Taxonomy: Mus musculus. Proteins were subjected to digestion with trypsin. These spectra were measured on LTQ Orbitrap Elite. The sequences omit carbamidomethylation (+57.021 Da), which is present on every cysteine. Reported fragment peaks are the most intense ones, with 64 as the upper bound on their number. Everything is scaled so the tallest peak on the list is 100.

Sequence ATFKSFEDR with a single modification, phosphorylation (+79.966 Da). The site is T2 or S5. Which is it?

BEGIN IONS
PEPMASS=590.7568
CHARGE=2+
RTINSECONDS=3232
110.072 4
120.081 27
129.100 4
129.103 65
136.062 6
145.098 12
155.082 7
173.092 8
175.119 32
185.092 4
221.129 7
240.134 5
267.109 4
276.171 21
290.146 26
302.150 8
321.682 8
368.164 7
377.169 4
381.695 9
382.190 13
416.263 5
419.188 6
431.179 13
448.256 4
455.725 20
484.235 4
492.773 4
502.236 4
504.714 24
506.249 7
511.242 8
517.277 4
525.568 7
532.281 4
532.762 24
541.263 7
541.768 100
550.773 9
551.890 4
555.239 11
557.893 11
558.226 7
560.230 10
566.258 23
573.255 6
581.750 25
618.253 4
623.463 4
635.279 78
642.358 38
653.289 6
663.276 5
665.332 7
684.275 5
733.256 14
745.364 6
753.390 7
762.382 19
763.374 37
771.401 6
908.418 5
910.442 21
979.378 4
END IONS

Placement on S5 fits y6^2 at 431.179, y7^2 at 504.714 and y5 at 733.256; placement on T2 does not. The site is S5: ATFKS[Phospho]FEDR.

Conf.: very high, 99%
Annotation: 120.081 (immonium F) | 145.098 (a2) | 155.082 (b2-H2O) | 173.092 (b2) | 175.119 (y1) | 276.171 (FK internal) | 290.146 (y2) | 302.150 (b3-H2O) | 382.190 (y6-H3PO4^2) | 419.188 (y3) | 431.179 (y6^2) | 448.256 (b4) | 455.725 (y7-H3PO4^2) | 504.714 (y7^2) | 506.249 (y8-H3PO4^2) | 517.277 (b5-H3PO4) | 541.768 (parent-H3PO4^2) | 555.239 (y8^2) | 566.258 (y4) | 581.750 (parent-H2O^2) | 635.279 (y5-H3PO4) | 733.256 (y5) | 763.374 (y6-H3PO4) | 908.418 (b8-H3PO4) | 910.442 (y7-H3PO4)